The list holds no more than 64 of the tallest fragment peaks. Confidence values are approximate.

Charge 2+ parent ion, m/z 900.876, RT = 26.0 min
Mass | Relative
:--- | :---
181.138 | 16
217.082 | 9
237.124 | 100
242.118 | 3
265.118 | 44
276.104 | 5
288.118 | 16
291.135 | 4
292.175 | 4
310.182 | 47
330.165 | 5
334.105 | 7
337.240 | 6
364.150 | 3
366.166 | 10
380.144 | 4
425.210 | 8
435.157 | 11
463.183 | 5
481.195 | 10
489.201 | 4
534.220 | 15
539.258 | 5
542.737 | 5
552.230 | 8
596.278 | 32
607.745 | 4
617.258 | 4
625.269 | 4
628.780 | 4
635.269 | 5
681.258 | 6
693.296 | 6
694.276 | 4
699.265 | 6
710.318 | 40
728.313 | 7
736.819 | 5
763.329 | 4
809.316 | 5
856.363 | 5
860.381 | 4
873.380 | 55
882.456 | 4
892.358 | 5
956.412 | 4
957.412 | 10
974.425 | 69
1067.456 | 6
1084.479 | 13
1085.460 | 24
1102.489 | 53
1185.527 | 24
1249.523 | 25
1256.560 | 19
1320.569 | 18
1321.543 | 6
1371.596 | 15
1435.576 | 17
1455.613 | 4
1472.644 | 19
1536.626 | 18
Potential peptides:
  TYTDAM(+15.99)QTYNGNDER(+6.02) (99%)
Mods: oxidation on M6 and a heavy SILAC label on R15; Elemental formula: C66[13C]6H107N21O31S; Calculated monoisotopic mass: 1799.7364 Da; Bond coverage: 13 of 14; Measured neutral mass: 1799.737 Da
Explained peaks:
mz,ion
181.138,y(1)
217.082,int TD
237.124,a(2)
265.118,b(2)
276.104,int M(+15.99)Q
288.118,int TDA
292.175,y(2)-18
310.182,y(2)
334.105,int DAM(+15.99)
366.166,b(3)
380.144,int YTD
425.210,y(3)
435.157,int TDAM(+15.99)
463.183,b(4)-18
481.195,b(4)
534.220,b(5)-18
539.258,y(4)
542.737,y(9)-18^2
552.230,b(5)
596.278,y(5)
625.269,y(10)^2
635.269,b(6)-64
681.258,b(6)-18
693.296,y(6)-17
699.265,b(6)
710.318,y(6)
763.329,b(7)-64
809.316,b(7)-18
856.363,y(7)-17
873.380,y(7)
892.358,p-17^2
956.412,y(8)-18
957.412,y(8)-17
974.425,y(8)
1084.479,y(9)-18
1085.460,y(9)-17
1102.489,y(9)
1185.527,y(10)-64
1249.523,y(10)
1256.560,y(11)-64
1320.569,y(11)
1371.596,y(12)-64
1435.576,y(12)
1472.644,y(13)-64
1536.626,y(13)

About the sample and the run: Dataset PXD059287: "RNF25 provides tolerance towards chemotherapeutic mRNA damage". The sample originates from Homo sapiens. The protease used was trypsin. Instrument: Q Exactive Plus (fragmentation by HCD).